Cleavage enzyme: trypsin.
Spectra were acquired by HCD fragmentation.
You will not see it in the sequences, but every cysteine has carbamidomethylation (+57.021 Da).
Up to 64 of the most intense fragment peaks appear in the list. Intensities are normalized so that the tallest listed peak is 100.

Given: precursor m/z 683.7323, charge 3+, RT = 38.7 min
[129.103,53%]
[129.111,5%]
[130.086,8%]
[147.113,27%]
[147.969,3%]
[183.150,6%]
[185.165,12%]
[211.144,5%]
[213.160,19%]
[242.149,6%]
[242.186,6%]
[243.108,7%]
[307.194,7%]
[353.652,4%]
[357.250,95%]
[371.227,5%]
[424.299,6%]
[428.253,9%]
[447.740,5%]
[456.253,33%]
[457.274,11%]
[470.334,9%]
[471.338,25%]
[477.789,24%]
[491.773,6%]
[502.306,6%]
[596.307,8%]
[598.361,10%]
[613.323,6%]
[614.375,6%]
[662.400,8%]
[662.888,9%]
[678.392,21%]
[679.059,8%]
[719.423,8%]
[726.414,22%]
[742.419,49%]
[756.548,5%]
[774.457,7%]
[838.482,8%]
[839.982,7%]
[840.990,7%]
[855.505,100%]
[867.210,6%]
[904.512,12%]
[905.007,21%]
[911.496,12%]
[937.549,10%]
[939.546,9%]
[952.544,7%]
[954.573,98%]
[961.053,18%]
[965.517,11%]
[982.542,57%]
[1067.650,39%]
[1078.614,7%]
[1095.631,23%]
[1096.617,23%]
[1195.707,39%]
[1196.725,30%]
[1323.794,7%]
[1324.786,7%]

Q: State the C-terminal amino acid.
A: The residue is lysine (K).

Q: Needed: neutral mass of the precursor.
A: The calculation (m/z − 1.00728) × 3 returns 2048.175 Da.

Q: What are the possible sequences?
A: KLQ[Deamidated]NQLQGAIVIERPNVK (very likely, 95%)

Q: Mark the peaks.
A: 129.103 is y1-H2O | 130.086 is y1-NH3 | 147.113 is y1 | 185.165 is IV-CO internal | 213.160 is IV internal | 242.149 is QL internal | 242.186 is b2 | 243.108 is NQ internal | 307.194 is y5 2+ | 371.227 is b3 | 428.253 is y7 2+ | 447.740 is b8-NH3 2+ | 456.253 is b8 2+ | 457.274 is y4 | 477.789 is y8 2+ | 491.773 is b9 2+ | 596.307 is b5-NH3 | 598.361 is y11 2+ | 613.323 is b5 | 662.400 is y12 2+ | 726.414 is b6 | 742.419 is y6 | 774.457 is y14-NH3 2+ | 838.482 is y7-NH3 | 839.982 is y15 2+ | 855.505 is y7 | 904.512 is y16 2+ | 905.007 is y16 2+ iso1 | 911.496 is b8 | 937.549 is y8-NH3 | 952.544 is y17-NH3 2+ | 954.573 is y8 | 961.053 is y17 2+ | 965.517 is b9-NH3 | 982.542 is b9 | 1067.650 is y9 | 1095.631 is b10 | 1195.707 is y11 | 1323.794 is y12

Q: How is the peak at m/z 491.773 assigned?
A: The signal at m/z 491.773 corresponds to b9 2+, namely the first 9 residues (KLQNQLQGA), charge 2+.

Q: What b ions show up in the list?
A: b2, b3, b5, b6, b8, b9 and b10.

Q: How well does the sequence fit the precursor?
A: theoretical_mz=683.7320; error=+0.4 ppm.

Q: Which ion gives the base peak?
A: The signal at m/z 855.505 is annotated y7: the last 7 residues (IERPNVK), charge 1+.